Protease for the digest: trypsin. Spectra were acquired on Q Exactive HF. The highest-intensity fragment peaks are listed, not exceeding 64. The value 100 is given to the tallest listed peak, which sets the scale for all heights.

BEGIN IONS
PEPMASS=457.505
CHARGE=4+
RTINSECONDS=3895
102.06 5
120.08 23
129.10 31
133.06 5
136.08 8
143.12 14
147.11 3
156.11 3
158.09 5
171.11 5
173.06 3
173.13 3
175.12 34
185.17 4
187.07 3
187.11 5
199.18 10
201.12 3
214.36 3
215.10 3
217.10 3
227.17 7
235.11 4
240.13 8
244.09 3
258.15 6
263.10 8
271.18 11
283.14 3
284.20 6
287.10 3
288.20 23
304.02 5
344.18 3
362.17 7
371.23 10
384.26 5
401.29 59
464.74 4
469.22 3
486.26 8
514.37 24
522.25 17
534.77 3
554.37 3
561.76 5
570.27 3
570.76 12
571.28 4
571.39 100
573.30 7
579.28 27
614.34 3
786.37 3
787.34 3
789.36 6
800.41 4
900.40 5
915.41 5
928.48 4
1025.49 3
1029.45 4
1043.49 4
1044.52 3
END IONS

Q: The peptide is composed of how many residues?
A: 17 residues in total.

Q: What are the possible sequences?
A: KELDKGEAGDNVGILLR [0.99]

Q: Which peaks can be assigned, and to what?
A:
m/z 175.12: y1
m/z 288.20: y2
m/z 401.29: y3
m/z 514.37: y4
m/z 571.39: y5
m/z 486.26: b4
m/z 928.48: b9
m/z 464.74: b9(2+)
m/z 522.25: b10(2+)
m/z 579.28: b11(2+)
m/z 158.09: y1-NH3
m/z 271.18: y2-NH3
m/z 384.26: y3-NH3
m/z 554.37: y5-NH3
m/z 240.13: b2-H2O
m/z 469.22: b4-NH3
m/z 1025.49: b10-H2O
m/z 570.27: b11-H2O(2+)
m/z 570.76: b11-NH3(2+)
m/z 143.12: int(GI-CO)
m/z 171.11: int(GI)
m/z 173.06: int(GD)
m/z 187.07: int(GE)
m/z 199.18: int(IL-CO)
m/z 227.17: int(IL)
m/z 244.09: int(AGD)
m/z 284.20: int(GIL)
m/z 287.10: int(GDN)
m/z 102.06: imm. E

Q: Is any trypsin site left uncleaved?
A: 2 missed: after K1 and K5.

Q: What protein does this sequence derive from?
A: Elongation factor Tu (tuf, A0AAI8QHM7), residues 269 to 285.